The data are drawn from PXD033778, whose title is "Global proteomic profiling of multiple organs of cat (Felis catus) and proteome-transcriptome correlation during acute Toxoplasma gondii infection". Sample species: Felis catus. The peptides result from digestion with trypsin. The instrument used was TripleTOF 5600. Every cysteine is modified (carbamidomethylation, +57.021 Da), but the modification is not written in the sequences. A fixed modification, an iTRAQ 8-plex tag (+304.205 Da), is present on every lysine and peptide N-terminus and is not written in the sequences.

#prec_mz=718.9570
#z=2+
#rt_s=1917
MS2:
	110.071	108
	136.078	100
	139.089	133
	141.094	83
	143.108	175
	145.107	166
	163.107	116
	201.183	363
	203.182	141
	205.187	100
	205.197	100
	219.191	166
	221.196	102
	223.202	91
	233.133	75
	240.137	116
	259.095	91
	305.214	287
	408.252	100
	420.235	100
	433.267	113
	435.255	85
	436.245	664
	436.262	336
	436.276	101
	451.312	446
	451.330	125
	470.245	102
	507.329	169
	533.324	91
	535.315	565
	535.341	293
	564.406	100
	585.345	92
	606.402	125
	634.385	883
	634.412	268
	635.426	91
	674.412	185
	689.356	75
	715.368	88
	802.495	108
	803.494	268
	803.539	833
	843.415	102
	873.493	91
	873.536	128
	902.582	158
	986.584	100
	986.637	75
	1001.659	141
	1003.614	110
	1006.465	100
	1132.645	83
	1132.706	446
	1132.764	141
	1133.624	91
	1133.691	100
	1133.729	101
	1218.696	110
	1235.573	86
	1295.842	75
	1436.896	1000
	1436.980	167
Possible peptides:
- MVVPAALK: 99%
Monoisotopic mass: 1435.9046 Da | Explained intensity: 45% | Bond coverage: 6 of 7 | Observed mass: 1435.899 Da | Order not shown by the fragments: P4-A5
Assigned peaks:
mz,ion
1436.896,parent
634.385,b3
803.539,y5
436.245,b1
535.315,b2
451.312,y1
507.329,a2
902.582,y6
1001.659,y7
606.402,a3
802.495,b5
408.252,a1
564.406,y2
986.584,b7
873.493,b6
635.426,y3